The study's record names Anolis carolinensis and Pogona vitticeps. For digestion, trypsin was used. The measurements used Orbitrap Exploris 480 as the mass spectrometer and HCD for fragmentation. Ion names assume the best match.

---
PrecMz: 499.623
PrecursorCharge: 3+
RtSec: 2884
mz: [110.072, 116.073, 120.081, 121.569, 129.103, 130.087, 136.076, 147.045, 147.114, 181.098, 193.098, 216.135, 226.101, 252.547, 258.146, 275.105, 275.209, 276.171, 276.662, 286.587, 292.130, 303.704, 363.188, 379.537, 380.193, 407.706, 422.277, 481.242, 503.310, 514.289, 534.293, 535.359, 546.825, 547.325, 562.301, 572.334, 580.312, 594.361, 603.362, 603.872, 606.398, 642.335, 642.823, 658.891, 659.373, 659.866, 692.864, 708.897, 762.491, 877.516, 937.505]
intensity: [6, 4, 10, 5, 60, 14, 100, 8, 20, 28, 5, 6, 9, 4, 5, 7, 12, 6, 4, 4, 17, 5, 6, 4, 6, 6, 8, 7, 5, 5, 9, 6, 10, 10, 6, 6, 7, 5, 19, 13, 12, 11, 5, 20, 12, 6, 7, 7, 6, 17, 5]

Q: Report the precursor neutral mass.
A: M = (m/z − 1.00728) × 3 = 1495.847 Da.

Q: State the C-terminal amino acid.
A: Lysine (K).

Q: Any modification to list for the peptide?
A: None.

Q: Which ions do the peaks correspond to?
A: 136.08 -> imm Y; 129.10 -> y1-H2O; 658.89 -> y12-NH3^2; 147.11 -> y1; 603.36 -> y11^2; 292.13 -> b2; 877.52 -> y8; 130.09 -> y1-NH3; 606.40 -> y5; 275.21 -> y2; 547.33 -> y10^2 M+1; 546.83 -> y10^2; 120.08 -> imm F; 422.28 -> y3; 275.11 -> b2-NH3; 216.14 -> internal SK; 762.49 -> y7; 535.36 -> y4; 276.17 -> internal FK; 594.36 -> y11-H2O^2; 303.70 -> y5^2; 503.31 -> y9^2

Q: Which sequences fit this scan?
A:
1) YQLSKDGVALFKK 99%

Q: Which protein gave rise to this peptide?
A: Protein disulfide-isomerase (P4HB, G1KKB8, Anolis carolinensis), residues 197 to 209 (not unique: other genes encoding it, 1).

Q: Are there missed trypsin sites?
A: Uncut after K5 and K12; total 2.

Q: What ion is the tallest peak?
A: mz=136.076; ion=imm Y; description=the immonium ion of tyrosine